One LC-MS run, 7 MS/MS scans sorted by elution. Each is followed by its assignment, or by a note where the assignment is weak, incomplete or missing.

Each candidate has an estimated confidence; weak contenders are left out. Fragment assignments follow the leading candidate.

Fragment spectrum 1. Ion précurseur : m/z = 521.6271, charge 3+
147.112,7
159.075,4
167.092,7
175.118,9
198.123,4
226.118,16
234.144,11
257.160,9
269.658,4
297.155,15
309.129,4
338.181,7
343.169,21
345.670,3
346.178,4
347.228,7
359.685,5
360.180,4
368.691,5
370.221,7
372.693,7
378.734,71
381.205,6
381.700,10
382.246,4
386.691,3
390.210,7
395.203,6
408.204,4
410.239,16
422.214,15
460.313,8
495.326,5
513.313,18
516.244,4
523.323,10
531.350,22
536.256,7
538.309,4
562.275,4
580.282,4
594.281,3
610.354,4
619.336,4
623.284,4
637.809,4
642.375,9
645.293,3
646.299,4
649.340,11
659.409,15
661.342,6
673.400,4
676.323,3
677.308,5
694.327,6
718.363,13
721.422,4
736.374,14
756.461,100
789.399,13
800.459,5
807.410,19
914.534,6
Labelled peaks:
m/z 147.112: y_1
m/z 234.144: y_2
m/z 347.228: y_3
m/z 460.313: y_4
m/z 531.350: y_5
m/z 659.409: y_6
m/z 756.461: y_7
m/z 378.734: y_7^2
m/z 914.534: y_9
m/z 422.214: b_3
m/z 649.340: b_5
m/z 736.374: b_6
m/z 368.691: b_6^2
m/z 807.410: b_7
m/z 370.221: y_7-NH3^2
m/z 718.363: b_6-H2O
m/z 359.685: b_6-H2O^2
m/z 360.180: b_6-NH3^2
m/z 789.399: b_7-H2O
m/z 395.203: b_7-H2O^2
m/z 257.160: a_2
m/z 159.075: int. SA
m/z 198.123: int. PQ-CO
m/z 226.118: int. PQ
m/z 297.155: int. APQ
m/z 410.239: int. PQAL
m/z 523.323: int. PQALL
m/z 610.354: int. PQALLS
ID: (cam)-LNHVQSAPQALLSK (prob. 0.55) or LNH(cam)VQSAPQALLSK (prob. 0.20) or other (prob. 0.25)
The peaks do not settle the modification site.

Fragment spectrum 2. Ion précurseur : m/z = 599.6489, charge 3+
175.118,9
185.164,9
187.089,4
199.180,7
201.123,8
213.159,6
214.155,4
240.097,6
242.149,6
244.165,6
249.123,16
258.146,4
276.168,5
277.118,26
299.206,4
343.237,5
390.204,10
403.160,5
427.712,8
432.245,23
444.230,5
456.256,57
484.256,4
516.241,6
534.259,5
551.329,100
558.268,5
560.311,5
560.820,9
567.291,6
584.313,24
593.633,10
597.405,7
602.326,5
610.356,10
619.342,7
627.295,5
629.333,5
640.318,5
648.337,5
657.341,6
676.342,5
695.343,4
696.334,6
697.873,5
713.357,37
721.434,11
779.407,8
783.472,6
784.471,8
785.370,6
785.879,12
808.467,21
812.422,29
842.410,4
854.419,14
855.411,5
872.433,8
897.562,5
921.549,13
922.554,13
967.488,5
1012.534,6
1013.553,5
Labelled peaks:
m/z 175.118: y_1
m/z 456.256: y_4
m/z 584.313: y_5
m/z 713.357: y_6
m/z 812.422: y_7
m/z 1012.534: y_9
m/z 558.268: b_5
m/z 657.341: b_6
m/z 872.433: b_8
m/z 567.291: y_5-NH3
m/z 695.343: y_6-H2O
m/z 696.334: y_6-NH3
m/z 640.318: b_6-NH3
m/z 854.419: b_8-H2O
m/z 855.411: b_8-NH3
ID: (carb)-VLGNMVQSLVEQPSPR (prob. 0.45) or other (prob. 0.55)

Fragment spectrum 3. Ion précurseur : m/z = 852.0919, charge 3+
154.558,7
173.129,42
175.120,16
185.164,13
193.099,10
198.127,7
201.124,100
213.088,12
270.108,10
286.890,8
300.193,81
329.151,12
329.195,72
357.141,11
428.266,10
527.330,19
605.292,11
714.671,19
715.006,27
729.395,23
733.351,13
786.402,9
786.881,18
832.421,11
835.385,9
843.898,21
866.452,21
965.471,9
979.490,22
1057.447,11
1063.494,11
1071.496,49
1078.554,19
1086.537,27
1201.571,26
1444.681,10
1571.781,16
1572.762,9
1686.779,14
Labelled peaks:
m/z 175.120: y_1
m/z 329.195: y_3
m/z 428.266: y_4
m/z 527.330: y_5
m/z 729.395: y_7
m/z 866.452: y_8
m/z 1086.537: y_10
m/z 1201.571: y_11
m/z 1444.681: y_14
m/z 1572.762: y_16
m/z 786.881: y_16^2
m/z 1686.779: y_17
m/z 843.898: y_17^2
m/z 965.471: y_20^2
m/z 1071.496: y_22^2
m/z 201.124: b_2
m/z 300.193: b_3
m/z 835.385: y_17-NH3^2
m/z 173.129: a_2
m/z 213.088: int. PD
m/z 270.108: int. PDG
m/z 357.141: int. PDGS
ID: TVVLPDGSVNGAGSVN(deam)GYHSDVVPGR (prob. 0.99)
Precursor error: +3.1 ppm | Cleavages seen: 15 of 25 | Order not shown by the fragments: T1-V2, P5-D6, G7-V9, G11-A12, G13-V15, G17-Y18, S20-D21, P24-G25

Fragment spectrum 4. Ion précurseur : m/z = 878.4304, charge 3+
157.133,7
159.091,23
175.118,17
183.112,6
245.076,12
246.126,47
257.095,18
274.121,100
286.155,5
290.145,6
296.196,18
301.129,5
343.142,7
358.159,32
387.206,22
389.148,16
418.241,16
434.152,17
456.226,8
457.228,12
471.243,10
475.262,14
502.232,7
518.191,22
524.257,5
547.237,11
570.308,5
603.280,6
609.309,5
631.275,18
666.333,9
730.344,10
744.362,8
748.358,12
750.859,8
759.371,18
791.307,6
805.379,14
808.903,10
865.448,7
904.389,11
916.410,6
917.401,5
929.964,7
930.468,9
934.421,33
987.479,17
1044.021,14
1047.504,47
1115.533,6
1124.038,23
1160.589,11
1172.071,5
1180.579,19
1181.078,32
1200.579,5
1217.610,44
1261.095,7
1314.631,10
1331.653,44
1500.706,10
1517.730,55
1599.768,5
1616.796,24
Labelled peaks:
m/z 175.118: y_1
m/z 290.145: y_2
m/z 418.241: y_3
m/z 748.358: y_6
m/z 934.421: y_7
m/z 1047.504: y_8
m/z 524.257: y_8^2
m/z 1160.589: y_9
m/z 1217.610: y_10
m/z 609.309: y_10^2
m/z 1331.653: y_11
m/z 666.333: y_11^2
m/z 1517.730: y_12
m/z 759.371: y_12^2
m/z 1616.796: y_13
m/z 808.903: y_13^2
m/z 865.448: y_14^2
m/z 929.964: y_15^2
m/z 987.479: y_16^2
m/z 1044.021: y_17^2
m/z 1124.038: y_18^2
m/z 1180.579: y_19^2
m/z 274.121: b_2
m/z 387.206: b_3
m/z 547.237: b_4
m/z 904.389: b_7
m/z 730.344: y_6-H2O
m/z 916.410: y_7-H2O
m/z 917.401: y_7-NH3
m/z 1200.579: y_10-NH3
m/z 1314.631: y_11-NH3
m/z 1500.706: y_12-NH3
m/z 750.859: y_12-NH3^2
m/z 1599.768: y_13-NH3
m/z 1115.533: y_18-NH3^2
m/z 1172.071: y_19-NH3^2
m/z 246.126: a_2
m/z 245.076: int. DE
m/z 286.155: int. VW
m/z 301.129: int. WN
m/z 358.159: int. LDE
m/z 389.148: int. C(cam)LD
m/z 434.152: int. C(cam)LC(cam)
m/z 457.228: int. DEIV
m/z 471.243: int. LDEI
m/z 502.232: int. LC(cam)LD
m/z 518.191: int. C(cam)LDE
m/z 159.091: immonium W
m/z 930.468: y_15^2 iso1
m/z 1181.078: y_19^2 iso1
ID: IC(cam)LC(cam)LDEIVWNGLLE(cam)NTDKDR (prob. 0.40) or IC(cam)LC(cam)LDEIVWNGLLENTD(cam)KDR (prob. 0.20) or IC(cam)LC(cam)LDEIVWNGLLENTDK(cam)DR (prob. 0.10) or other (prob. 0.30)
The peaks do not settle the modification site.

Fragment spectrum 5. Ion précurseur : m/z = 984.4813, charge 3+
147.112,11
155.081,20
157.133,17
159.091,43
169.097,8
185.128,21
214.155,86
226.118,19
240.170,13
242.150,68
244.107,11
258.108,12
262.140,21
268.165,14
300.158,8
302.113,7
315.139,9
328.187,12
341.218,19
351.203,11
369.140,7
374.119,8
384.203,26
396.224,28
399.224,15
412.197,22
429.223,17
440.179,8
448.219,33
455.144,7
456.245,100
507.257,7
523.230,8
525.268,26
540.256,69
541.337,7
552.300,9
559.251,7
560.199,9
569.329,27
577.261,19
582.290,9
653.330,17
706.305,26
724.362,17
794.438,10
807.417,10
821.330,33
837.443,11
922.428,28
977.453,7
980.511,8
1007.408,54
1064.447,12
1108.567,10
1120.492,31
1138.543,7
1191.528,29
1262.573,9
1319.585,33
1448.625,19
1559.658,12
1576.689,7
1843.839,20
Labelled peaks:
m/z 147.112: y_1
m/z 262.140: y_2
m/z 448.219: y_3
m/z 577.261: y_4
m/z 706.305: y_5
m/z 821.330: y_6
m/z 1007.408: y_7
m/z 1120.492: y_8
m/z 1191.528: y_9
m/z 1262.573: y_10
m/z 1319.585: y_11
m/z 1448.625: y_12
m/z 1576.689: y_13
m/z 1843.839: y_16
m/z 922.428: y_16^2
m/z 242.150: b_2
m/z 341.218: b_3
m/z 456.245: b_4
m/z 569.329: b_5
m/z 794.438: b_8
m/z 980.511: b_9
m/z 1108.567: b_10
m/z 559.251: y_4-H2O
m/z 1559.658: y_13-NH3
m/z 977.453: y_17-H2O^2
m/z 214.155: a_2
m/z 541.337: a_5
m/z 155.081: int. PG
m/z 157.133: int. AL-CO
m/z 169.097: int. PA
m/z 185.128: int. AL
m/z 226.118: int. QP
m/z 244.107: int. GW
m/z 258.108: int. QE
m/z 268.165: int. PGI
m/z 302.113: int. WD
m/z 328.187: int. LVD
m/z 374.119: int. DEE
m/z 396.224: int. QPGI
m/z 412.197: int. WQP
m/z 525.268: int. PGIQE
m/z 540.256: int. PAGWQ
m/z 560.199: int. WDEE
m/z 582.290: int. PGIQEG
m/z 159.091: immonium W
ID: (cam)-ALVDLPAGWQPGIQEGAALWDEEWDK (prob. 0.70) or other (prob. 0.30)

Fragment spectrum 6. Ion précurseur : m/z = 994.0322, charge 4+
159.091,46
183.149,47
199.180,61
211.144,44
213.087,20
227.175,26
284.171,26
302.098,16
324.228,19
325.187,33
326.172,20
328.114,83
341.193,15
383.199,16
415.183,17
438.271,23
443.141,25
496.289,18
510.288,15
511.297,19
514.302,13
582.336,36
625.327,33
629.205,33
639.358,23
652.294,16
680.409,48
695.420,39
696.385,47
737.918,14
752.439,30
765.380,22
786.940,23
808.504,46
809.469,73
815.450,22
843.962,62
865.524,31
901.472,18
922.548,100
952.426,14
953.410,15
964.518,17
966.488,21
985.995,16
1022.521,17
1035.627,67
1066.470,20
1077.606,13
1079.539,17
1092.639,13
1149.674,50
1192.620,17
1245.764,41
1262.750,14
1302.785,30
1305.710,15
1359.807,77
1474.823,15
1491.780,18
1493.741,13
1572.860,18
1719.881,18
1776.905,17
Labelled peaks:
m/z 284.171: y_2
m/z 511.297: y_4
m/z 582.336: y_5
m/z 695.420: y_6
m/z 808.504: y_7
m/z 1035.627: y_9
m/z 1245.764: y_11
m/z 1572.860: y_14
m/z 786.940: y_14^2
m/z 1022.521: y_18^2
m/z 227.175: b_2
m/z 514.302: b_4
m/z 964.518: b_8
m/z 1077.606: b_9
m/z 1192.620: b_10
m/z 1305.710: b_11
m/z 1491.780: b_13
m/z 1719.881: b_15
m/z 496.289: b_4-H2O
m/z 680.409: b_6-H2O
m/z 199.180: a_2
m/z 324.228: int. PLL
m/z 325.187: int. PLN
m/z 326.172: int. LDP
m/z 328.114: int. DPD
m/z 415.183: int. DLEG
m/z 438.271: int. PLNI
m/z 443.141: int. DPDD
m/z 652.294: int. PDDPLN
m/z 159.091: immonium W
ID: LIWTIAEHIDLEGLDPLLAD(cam)DPDDPLNIIIANIHK (prob. 0.20) or LIWTIAEHIDLEGLDPLLADD(cam)PDDPLNIIIANIHK (prob. 0.20) or LIWTIAEHIDLE(cam)GLDPLLADDPDDPLNIIIANIHK (prob. 0.15) or LIWTIAEHIDLEGLD(cam)PLLADDPDDPLNIIIANIHK (prob. 0.05) or other (prob. 0.40)
The peaks do not settle the modification site.

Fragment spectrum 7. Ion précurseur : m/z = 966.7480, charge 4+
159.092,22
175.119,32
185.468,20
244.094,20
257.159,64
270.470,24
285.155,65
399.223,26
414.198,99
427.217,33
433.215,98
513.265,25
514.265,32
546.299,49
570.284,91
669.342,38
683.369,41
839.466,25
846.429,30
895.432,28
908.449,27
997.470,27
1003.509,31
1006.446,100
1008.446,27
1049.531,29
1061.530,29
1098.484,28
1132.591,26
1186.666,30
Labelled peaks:
m/z 175.119: y_1
m/z 433.215: y_4
m/z 546.299: y_5
m/z 846.429: y_7
m/z 1006.446: y_8
m/z 285.155: b_2
m/z 414.198: b_3
m/z 513.265: b_4
m/z 570.284: b_5
m/z 683.369: b_6
m/z 257.159: a_2
m/z 399.223: int. LEVG
m/z 669.342: int. PTLLED
m/z 159.092: immonium W
ID: (cam)-NLEVGIPTLLEDGISLLVYAGEYDLIC(cam)NWLGNSR (prob. 0.40) or other (prob. 0.60)

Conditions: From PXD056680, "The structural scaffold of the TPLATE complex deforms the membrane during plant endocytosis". Species of origin: Arabidopsis thaliana. The study determines the structure and flexibility of the plant TPLATE endocytic complex by integrative structural approaches including crosslinking mass spectrometry. The enzyme used for digestion was trypsin.